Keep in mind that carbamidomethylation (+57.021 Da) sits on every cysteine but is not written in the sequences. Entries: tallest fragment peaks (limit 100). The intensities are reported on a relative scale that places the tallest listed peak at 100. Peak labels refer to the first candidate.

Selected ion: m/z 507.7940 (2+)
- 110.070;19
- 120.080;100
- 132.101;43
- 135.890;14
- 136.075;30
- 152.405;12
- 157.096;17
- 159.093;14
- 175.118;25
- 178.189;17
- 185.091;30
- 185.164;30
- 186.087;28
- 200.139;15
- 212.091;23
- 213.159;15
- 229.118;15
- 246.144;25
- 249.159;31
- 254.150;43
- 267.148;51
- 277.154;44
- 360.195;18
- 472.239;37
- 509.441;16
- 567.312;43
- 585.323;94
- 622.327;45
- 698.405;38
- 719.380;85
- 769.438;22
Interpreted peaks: 132.101 -> y1, 246.144 -> y2, 185.091 -> b2, 472.239 -> b5, 585.323 -> b6, 698.405 -> b7, 769.438 -> b8, 229.118 -> y2-NH3, 567.312 -> b6-H2O, 157.096 -> a2
Assignment: SPSSLLIANL
ID confidence: 0.99
Elemental formula: C45H79N11O15
Calculated monoisotopic mass: 1013.5757 Da
Mass error: -2.2 ppm
Cleavages seen: 6 of 9
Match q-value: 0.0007
Precursor neutral mass: 1013.573 Da
Specificity: one end was not made by the enzyme
Residues whose order the peaks leave open: S1-P2, S3-L5

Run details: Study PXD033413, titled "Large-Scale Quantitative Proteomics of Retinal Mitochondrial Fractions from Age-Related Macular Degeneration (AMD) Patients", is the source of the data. The sample was obtained from Homo sapiens. Sample details: material: retinal pigment epithelium, organelle-enriched fraction; clinical group: early AMD (Minnesota Grading System stage 2). For digestion, trypsin was used. The instrument in this experiment was Orbitrap Fusion Lumos.